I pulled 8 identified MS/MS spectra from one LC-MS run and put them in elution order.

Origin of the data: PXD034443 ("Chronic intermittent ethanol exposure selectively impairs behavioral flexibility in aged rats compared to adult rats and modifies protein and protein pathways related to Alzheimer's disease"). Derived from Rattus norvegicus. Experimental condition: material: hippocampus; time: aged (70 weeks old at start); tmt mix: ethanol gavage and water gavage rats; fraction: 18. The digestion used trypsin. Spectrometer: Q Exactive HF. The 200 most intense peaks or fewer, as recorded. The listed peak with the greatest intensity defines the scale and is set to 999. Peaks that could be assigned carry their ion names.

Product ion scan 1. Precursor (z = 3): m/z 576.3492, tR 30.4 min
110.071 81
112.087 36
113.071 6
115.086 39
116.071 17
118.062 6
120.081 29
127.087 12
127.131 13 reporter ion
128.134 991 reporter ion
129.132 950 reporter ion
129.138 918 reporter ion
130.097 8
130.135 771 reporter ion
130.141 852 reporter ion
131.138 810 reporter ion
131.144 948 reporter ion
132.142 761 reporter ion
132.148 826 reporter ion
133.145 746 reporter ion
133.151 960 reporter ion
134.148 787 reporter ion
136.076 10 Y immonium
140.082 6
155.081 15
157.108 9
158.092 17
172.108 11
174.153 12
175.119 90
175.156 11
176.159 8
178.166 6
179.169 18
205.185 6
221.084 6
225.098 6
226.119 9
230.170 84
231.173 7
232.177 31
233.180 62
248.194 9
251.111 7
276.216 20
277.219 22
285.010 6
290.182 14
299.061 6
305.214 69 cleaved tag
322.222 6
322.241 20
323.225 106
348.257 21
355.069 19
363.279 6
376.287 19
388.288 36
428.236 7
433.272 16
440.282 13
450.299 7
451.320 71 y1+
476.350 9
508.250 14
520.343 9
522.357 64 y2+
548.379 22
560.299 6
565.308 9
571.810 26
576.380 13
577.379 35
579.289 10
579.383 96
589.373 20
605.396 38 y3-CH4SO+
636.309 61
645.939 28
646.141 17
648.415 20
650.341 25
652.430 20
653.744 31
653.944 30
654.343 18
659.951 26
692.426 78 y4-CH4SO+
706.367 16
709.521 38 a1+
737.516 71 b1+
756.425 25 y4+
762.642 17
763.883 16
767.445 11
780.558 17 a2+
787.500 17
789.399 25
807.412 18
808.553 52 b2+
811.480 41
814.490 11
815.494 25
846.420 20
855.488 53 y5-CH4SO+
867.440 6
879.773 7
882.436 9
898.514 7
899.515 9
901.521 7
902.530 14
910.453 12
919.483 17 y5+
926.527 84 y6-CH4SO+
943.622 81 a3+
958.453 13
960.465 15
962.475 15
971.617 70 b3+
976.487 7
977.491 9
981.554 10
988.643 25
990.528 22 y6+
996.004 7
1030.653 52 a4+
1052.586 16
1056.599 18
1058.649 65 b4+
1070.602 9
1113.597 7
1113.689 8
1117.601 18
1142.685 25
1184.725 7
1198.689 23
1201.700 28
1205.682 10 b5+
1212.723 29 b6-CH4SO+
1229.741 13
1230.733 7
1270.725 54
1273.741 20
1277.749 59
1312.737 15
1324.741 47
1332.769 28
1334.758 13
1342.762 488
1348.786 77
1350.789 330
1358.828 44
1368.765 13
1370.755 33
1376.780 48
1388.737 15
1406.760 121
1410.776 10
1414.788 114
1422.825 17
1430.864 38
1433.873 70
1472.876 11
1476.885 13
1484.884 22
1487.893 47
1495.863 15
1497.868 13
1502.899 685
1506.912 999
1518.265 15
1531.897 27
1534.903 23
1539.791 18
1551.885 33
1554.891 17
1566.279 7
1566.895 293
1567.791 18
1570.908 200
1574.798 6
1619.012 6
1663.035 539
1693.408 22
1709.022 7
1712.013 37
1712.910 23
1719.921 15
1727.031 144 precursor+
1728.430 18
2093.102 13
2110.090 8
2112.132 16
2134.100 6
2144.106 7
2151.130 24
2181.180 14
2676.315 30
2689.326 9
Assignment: [+304.2071]-K[+304.2071]AYSM[+15.9949]AK[+304.2071] (probable)
Theoretical neutral mass: 1726.0269 Da; Share of listed intensity explained: 62%; Bond coverage: 6 of 6

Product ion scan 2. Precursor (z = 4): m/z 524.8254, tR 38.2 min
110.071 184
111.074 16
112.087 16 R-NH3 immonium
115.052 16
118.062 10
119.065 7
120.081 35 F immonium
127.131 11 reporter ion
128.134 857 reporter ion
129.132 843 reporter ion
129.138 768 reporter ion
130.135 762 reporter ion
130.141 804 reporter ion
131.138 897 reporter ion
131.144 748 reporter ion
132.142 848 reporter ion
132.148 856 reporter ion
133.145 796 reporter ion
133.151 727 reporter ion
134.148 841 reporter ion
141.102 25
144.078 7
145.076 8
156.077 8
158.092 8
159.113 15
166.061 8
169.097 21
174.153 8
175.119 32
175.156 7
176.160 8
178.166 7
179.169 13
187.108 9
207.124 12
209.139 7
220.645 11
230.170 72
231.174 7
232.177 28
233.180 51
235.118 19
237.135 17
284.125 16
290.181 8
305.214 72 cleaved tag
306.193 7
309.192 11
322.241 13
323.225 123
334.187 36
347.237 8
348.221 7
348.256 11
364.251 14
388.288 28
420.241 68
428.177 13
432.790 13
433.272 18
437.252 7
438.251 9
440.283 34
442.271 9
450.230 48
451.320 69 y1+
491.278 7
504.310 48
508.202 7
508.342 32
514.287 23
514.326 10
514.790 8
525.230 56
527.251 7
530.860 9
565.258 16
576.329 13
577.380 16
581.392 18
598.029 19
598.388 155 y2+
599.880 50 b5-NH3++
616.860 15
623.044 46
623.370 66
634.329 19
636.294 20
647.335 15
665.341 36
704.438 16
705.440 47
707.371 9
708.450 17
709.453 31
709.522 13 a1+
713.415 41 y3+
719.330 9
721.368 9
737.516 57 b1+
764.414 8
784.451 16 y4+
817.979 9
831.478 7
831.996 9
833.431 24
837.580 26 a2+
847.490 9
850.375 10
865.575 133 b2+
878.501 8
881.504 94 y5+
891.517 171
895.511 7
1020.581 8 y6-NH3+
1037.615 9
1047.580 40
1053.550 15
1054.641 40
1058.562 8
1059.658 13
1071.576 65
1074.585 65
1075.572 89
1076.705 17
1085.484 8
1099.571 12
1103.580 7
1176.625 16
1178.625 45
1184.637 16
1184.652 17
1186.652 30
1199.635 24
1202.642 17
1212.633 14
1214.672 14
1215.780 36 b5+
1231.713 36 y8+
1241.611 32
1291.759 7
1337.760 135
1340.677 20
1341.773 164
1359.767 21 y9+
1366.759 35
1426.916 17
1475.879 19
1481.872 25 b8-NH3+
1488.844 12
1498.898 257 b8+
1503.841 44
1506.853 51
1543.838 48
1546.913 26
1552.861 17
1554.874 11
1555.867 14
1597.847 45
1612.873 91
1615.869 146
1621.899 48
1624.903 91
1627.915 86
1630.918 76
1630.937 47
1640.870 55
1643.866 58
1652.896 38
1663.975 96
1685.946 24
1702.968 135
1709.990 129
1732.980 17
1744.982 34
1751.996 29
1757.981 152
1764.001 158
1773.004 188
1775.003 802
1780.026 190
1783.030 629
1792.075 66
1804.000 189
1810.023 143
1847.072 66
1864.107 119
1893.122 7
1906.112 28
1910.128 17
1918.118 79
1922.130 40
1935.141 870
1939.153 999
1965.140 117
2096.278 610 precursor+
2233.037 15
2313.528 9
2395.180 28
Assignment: [+304.2071]-K[+304.2071]QPPRPADFK[+304.2071] (probable)
Theoretical neutral mass: 2095.2724 Da; Share of listed intensity explained: 55%; Bond coverage: 7 of 9

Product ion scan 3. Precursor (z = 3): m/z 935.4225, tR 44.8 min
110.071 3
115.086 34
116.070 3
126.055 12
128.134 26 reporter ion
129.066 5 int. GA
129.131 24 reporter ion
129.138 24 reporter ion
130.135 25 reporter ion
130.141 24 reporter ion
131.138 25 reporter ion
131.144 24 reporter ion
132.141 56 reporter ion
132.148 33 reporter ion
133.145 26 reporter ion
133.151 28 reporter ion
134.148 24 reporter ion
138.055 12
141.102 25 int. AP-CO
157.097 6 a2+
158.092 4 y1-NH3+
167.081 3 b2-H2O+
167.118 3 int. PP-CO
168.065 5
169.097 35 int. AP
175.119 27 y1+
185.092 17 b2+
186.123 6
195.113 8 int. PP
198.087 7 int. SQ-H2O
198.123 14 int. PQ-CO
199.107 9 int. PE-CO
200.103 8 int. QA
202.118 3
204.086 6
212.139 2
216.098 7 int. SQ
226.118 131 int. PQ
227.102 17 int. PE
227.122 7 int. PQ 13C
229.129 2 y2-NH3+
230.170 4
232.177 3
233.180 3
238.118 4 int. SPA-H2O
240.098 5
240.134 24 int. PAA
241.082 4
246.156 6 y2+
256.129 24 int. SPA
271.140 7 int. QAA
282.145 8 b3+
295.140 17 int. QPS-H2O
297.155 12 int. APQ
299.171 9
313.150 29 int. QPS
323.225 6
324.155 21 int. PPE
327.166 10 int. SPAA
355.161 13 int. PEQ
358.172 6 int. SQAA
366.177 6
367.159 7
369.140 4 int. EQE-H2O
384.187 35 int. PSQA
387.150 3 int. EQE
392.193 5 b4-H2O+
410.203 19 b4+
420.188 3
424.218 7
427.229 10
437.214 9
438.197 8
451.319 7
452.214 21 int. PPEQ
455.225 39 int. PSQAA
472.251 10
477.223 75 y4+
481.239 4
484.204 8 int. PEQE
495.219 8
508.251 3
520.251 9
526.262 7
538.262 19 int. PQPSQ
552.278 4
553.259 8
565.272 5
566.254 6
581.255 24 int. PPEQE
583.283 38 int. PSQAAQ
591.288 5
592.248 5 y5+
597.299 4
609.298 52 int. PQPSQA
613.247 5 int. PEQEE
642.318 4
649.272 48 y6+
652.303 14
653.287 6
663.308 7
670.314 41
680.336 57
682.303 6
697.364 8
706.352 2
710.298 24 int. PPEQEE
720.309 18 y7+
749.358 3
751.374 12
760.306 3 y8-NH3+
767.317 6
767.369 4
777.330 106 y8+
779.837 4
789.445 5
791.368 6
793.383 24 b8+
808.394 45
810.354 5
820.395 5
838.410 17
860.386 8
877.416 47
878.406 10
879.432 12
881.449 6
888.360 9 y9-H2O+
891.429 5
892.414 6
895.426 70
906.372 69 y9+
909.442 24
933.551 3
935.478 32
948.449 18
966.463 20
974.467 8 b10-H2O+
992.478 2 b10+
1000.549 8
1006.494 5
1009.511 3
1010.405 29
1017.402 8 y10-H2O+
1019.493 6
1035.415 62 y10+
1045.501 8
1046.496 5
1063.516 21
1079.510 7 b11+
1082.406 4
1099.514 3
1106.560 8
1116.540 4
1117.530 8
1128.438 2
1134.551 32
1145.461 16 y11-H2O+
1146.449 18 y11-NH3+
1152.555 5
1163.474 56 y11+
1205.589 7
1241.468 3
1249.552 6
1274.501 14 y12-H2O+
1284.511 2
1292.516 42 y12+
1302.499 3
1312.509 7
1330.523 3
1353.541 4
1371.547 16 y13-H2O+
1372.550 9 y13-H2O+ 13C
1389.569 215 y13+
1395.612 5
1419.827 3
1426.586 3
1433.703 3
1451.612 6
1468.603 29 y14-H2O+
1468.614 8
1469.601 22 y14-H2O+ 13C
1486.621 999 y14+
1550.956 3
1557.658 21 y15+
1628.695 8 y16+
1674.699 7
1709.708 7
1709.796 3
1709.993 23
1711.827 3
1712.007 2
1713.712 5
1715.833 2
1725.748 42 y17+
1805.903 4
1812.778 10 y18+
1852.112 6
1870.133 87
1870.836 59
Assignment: [+42.0106]-AAPQPSQAAQSPAAPPEQEEGAGDC[+57.0215]AAR (confident)
Theoretical neutral mass: 2803.2467 Da; Share of listed intensity explained: 72%; Bond coverage: 21 of 27

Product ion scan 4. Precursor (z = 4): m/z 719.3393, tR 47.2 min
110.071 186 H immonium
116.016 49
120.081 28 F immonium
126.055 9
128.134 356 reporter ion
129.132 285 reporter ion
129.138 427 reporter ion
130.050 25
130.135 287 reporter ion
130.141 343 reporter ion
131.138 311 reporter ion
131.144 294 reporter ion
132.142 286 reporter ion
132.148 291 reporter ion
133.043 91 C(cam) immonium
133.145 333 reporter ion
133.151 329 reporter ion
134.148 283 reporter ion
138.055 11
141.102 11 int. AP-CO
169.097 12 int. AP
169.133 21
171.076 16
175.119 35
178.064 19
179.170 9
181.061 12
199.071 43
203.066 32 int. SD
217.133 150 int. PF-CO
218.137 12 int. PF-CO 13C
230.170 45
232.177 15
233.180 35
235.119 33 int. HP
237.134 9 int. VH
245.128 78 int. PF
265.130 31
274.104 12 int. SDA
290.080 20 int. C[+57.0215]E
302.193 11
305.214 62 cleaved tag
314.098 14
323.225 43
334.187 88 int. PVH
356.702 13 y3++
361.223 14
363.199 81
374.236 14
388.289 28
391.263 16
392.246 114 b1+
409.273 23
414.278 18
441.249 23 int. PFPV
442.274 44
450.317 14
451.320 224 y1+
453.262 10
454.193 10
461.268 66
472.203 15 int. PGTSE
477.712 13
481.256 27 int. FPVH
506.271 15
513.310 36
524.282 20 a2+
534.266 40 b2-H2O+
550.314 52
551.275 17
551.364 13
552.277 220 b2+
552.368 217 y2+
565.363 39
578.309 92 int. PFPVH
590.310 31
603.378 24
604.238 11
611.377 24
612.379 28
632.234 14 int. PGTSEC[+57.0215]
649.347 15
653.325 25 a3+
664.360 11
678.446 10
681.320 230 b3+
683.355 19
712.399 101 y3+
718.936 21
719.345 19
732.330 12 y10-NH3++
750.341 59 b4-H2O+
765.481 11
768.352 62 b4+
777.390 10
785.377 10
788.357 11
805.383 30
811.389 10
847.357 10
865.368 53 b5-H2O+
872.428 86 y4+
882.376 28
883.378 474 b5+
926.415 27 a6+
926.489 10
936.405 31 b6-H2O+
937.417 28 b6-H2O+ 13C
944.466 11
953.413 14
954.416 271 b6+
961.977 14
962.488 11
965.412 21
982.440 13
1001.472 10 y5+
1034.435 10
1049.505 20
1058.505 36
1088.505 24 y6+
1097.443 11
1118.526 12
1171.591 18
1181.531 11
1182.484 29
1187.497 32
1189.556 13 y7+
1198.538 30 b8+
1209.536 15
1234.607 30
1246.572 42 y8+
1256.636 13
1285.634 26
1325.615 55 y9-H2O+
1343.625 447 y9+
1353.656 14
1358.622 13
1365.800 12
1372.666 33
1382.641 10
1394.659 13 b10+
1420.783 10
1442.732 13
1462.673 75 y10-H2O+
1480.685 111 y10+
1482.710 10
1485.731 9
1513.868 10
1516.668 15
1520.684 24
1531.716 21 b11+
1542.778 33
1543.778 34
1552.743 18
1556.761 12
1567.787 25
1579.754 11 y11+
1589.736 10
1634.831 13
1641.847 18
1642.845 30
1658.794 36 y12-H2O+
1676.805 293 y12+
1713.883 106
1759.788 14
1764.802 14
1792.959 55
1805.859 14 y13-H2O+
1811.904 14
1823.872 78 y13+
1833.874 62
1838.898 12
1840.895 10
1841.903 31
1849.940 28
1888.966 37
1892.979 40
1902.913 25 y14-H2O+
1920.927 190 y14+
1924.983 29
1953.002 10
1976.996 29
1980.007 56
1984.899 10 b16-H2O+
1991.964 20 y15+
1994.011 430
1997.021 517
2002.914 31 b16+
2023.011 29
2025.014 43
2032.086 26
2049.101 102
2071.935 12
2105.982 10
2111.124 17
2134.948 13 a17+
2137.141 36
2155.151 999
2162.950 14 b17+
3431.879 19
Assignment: [+304.2071]-SC[+57.0215]ESDAPFPVHPGTSEC[+57.0215]C[+57.0215]TK[+304.2071] (confident)
Theoretical neutral mass: 2873.3279 Da; Share of listed intensity explained: 64%; Bond coverage: 19 of 19

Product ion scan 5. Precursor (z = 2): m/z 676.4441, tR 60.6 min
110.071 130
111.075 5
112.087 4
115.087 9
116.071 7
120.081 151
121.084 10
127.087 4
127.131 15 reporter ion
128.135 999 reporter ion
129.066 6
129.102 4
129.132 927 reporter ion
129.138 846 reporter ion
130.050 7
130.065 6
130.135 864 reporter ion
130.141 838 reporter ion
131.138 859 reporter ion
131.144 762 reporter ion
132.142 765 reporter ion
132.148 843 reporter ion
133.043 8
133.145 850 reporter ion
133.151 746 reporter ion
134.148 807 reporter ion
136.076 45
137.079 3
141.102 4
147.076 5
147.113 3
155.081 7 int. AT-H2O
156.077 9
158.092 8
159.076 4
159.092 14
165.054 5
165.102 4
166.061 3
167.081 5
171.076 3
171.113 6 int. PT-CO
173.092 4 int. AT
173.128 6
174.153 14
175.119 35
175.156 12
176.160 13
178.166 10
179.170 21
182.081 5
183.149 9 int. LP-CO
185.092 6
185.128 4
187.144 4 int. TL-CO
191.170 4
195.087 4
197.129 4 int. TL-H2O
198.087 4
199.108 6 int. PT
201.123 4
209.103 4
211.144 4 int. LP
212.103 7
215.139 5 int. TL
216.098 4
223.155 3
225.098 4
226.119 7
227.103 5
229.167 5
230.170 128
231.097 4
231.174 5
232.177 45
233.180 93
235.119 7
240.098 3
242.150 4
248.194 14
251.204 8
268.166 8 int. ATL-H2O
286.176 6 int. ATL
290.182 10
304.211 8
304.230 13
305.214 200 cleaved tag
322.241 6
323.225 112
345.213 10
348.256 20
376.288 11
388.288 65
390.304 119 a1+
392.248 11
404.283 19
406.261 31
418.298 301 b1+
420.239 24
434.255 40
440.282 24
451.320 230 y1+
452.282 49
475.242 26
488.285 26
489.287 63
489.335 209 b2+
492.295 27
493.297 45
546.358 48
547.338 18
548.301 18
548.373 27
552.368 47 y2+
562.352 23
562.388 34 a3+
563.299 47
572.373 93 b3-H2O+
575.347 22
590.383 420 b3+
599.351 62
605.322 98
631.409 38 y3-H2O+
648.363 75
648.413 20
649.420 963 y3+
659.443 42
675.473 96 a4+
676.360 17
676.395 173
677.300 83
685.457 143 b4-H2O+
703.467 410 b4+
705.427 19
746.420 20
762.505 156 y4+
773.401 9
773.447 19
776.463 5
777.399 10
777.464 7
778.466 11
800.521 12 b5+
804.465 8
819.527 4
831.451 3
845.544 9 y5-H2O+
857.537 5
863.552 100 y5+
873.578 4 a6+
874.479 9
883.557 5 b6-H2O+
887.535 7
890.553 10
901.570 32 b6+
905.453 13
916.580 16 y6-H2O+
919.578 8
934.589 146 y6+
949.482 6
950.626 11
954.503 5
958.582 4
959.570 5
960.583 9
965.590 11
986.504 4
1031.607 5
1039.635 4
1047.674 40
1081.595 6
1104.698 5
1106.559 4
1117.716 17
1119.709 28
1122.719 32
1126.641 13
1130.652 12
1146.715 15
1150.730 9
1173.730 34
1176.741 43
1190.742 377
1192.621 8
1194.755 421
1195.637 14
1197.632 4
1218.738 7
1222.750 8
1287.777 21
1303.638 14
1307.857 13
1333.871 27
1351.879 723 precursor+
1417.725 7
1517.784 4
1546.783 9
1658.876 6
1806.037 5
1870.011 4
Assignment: [+304.2071]-LATLPTK[+304.2071] (confident)
Theoretical neutral mass: 1350.8732 Da; Share of listed intensity explained: 79%; Bond coverage: 6 of 6

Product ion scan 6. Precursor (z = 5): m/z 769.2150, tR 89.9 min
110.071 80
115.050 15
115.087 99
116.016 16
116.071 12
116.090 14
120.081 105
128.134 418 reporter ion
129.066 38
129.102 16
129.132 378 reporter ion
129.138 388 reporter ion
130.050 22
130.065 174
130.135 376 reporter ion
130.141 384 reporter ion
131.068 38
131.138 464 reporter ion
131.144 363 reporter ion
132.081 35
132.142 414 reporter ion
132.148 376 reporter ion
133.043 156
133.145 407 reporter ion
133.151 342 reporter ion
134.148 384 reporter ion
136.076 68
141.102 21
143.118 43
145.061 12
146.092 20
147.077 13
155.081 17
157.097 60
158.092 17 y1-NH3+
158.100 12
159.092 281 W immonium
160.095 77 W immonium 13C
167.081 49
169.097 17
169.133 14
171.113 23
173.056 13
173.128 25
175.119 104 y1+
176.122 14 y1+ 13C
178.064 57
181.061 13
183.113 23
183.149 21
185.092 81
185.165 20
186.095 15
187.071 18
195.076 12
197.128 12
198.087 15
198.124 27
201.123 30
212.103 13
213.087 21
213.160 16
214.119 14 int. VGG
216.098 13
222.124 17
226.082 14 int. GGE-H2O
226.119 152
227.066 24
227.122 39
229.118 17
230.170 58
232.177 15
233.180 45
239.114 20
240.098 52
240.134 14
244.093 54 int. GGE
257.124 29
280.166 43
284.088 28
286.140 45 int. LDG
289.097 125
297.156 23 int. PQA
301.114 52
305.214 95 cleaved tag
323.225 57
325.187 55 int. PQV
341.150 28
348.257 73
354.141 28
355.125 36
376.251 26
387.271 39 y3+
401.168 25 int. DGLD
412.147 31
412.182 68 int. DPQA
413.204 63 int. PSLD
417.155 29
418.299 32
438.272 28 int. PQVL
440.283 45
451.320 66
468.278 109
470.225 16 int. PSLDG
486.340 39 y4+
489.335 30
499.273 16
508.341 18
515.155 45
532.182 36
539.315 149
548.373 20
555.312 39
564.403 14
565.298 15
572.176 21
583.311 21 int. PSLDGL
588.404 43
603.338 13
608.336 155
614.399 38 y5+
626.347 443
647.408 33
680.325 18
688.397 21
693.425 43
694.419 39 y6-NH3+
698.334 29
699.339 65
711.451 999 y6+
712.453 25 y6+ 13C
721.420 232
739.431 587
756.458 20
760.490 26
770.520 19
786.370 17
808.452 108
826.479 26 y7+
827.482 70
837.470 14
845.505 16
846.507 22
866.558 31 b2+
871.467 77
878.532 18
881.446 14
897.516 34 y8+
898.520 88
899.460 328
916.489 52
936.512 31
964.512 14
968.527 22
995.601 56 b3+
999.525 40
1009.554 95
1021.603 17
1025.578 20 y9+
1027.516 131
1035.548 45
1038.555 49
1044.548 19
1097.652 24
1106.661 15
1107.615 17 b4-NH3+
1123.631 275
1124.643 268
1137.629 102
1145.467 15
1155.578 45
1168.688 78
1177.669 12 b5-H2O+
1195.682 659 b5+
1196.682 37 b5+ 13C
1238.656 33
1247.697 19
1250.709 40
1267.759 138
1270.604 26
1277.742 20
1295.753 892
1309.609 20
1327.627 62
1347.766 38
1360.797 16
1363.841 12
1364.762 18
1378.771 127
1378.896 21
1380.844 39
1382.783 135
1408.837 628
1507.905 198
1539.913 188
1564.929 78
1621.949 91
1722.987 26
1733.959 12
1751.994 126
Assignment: [+304.2071]-K[+304.2071]EEEAVLVGGEWSPSLDGLDPQADPQVLVR (probable)
Theoretical neutral mass: 3841.0395 Da; Share of listed intensity explained: 43%; Bond coverage: 11 of 29

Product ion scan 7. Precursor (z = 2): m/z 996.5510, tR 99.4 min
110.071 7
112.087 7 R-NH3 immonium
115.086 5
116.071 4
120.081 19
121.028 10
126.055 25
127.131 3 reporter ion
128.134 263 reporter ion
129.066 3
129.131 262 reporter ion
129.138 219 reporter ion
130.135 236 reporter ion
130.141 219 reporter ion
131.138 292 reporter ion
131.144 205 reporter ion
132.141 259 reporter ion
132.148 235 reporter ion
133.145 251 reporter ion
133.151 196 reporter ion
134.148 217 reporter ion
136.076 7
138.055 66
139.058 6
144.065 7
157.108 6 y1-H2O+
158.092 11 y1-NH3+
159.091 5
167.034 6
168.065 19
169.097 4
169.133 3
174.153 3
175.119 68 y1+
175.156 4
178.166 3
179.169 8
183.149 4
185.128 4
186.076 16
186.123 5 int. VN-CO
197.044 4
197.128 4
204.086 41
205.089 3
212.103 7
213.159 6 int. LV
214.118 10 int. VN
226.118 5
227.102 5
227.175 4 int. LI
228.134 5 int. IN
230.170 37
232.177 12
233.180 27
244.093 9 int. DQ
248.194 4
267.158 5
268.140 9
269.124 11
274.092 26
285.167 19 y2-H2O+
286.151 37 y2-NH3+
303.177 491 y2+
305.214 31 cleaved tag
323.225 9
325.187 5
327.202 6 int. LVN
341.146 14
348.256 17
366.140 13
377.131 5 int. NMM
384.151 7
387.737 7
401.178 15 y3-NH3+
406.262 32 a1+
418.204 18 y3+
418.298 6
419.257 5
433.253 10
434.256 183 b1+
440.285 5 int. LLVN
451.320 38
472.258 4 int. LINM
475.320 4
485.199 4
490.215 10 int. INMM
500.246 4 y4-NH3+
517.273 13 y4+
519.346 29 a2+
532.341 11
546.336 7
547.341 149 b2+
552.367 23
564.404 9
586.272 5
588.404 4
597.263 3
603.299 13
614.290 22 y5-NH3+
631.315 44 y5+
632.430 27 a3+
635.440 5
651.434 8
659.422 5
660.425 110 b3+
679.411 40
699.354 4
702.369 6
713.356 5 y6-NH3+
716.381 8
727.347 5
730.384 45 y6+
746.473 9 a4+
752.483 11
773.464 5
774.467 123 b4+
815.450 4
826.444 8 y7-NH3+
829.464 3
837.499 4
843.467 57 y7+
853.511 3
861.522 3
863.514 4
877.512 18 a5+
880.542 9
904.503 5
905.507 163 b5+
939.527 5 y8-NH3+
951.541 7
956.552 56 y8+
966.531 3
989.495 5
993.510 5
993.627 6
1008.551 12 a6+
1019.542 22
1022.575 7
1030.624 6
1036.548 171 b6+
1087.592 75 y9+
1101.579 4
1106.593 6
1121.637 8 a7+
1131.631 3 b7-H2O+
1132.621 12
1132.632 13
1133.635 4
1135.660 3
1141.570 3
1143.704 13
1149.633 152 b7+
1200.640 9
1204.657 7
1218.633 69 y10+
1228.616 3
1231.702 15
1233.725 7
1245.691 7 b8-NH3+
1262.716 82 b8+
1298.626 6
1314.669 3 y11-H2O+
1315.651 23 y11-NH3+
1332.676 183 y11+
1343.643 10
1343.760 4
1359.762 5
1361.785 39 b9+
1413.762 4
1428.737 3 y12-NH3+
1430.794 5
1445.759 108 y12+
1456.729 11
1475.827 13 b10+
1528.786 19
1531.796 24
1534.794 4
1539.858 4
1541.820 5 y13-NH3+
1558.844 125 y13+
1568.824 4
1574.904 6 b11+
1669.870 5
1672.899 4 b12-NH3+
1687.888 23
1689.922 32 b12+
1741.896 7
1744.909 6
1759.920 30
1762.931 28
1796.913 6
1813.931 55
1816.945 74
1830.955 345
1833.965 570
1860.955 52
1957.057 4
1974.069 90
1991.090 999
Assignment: [+304.2071]-ELINMMLLVNVDQR (confident)
Theoretical neutral mass: 1991.0868 Da; Share of listed intensity explained: 64%; Bond coverage: 13 of 13
Likely interfering peptide: [+304.2071]-NLFPENLVQAC[+57.0215]FQQIQTVTK[+304.2071]/3 at m/z 996.22, with y1+ 451.320, b2+ 532.341, y2+ 552.367, y3+ 651.434, b3+ 679.411, y4+ 752.483, y5+ 880.542, y6+ 993.627, b6+ 1019.542, b7+ 1132.632, b8+ 1231.702, b9+ 1359.762, b10+ 1430.794

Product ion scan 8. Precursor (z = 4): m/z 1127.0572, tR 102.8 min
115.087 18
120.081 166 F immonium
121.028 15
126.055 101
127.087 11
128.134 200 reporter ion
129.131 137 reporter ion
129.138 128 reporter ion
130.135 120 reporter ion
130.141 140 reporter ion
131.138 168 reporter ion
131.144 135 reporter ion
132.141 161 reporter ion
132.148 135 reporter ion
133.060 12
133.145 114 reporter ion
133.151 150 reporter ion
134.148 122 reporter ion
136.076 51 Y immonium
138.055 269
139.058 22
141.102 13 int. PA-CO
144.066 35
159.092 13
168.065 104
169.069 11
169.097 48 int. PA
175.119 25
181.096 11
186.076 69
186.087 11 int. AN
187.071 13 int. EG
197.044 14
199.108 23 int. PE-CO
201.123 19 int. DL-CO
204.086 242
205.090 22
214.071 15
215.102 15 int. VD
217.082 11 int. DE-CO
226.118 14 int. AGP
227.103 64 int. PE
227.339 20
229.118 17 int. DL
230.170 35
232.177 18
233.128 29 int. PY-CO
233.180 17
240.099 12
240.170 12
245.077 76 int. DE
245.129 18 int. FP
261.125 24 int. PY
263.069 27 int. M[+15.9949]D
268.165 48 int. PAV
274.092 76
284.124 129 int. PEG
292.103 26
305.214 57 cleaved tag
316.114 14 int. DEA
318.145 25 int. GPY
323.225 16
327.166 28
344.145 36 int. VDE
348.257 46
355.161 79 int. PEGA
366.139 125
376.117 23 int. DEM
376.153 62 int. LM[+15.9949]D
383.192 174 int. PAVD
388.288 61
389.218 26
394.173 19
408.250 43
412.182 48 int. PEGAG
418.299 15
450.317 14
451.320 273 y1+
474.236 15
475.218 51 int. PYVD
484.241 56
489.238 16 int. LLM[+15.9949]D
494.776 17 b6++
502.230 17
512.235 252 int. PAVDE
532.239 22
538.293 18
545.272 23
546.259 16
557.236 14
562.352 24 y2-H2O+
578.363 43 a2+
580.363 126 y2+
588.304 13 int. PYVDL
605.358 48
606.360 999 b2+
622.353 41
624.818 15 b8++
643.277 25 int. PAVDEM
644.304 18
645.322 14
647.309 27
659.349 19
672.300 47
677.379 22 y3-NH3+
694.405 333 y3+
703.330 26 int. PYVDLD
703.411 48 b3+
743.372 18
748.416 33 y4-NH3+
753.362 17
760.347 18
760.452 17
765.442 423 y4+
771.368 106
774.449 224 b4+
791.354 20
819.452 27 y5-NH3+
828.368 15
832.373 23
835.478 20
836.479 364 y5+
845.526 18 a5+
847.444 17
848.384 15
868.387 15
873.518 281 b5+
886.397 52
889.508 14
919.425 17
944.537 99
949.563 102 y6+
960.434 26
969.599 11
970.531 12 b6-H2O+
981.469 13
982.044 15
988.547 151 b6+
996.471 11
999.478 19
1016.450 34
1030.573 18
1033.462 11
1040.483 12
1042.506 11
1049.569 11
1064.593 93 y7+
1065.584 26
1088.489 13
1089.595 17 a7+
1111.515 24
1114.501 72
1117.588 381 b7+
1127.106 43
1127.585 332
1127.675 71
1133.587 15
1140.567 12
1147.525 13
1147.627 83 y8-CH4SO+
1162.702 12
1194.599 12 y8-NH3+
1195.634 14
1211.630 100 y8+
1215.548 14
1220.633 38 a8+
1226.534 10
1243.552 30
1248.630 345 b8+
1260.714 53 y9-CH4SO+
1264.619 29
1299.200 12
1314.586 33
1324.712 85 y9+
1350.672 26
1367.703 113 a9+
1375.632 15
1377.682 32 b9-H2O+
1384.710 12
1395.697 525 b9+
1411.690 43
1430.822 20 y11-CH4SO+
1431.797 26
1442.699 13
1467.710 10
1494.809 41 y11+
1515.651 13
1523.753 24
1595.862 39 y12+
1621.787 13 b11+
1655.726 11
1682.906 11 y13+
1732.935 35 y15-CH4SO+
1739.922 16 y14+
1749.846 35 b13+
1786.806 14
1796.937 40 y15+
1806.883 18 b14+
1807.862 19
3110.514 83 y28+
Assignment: [+42.0106]-MK[+304.2071]PAVDEMFPEGAGPYVDLDEAGGSTGLLM[+15.9949]DLAANEK[+304.2071] (confident)
Theoretical neutral mass: 4504.1985 Da; Share of listed intensity explained: 71%; Bond coverage: 25 of 36